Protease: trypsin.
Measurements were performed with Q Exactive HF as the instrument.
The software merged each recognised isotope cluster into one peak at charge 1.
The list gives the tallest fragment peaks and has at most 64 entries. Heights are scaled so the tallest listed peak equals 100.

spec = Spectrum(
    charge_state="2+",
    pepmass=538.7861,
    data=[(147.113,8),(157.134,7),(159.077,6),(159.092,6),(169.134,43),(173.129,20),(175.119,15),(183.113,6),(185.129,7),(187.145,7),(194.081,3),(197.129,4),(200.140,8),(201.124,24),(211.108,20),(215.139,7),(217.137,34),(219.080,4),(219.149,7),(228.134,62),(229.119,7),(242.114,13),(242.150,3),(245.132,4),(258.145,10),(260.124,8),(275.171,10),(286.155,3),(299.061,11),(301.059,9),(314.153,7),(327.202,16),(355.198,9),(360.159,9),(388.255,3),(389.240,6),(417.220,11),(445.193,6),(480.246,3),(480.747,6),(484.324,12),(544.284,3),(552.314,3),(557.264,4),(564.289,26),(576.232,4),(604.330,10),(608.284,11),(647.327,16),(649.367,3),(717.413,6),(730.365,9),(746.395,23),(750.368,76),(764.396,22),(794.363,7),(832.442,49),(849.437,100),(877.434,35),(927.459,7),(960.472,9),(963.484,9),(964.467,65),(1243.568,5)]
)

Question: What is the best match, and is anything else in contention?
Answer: LMDITDIQK
How sure: 98%
Competing matches: none found

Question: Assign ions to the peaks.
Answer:
- 147.113: y1
- 217.137: a2
- 245.132: b2
- 258.145: y2-NH3
- 275.171: y2
- 360.159: b3
- 388.255: y3
- 604.330: y5
- 717.413: y6
- 832.442: y7
- 963.484: y8
Looks chimeric with: VQVWFQNR, 2+, precursor 538.79. Ions: y1 175.119, b2 228.134, b3 327.202, y3 417.220, y4 564.289, y5 750.368, y6 849.437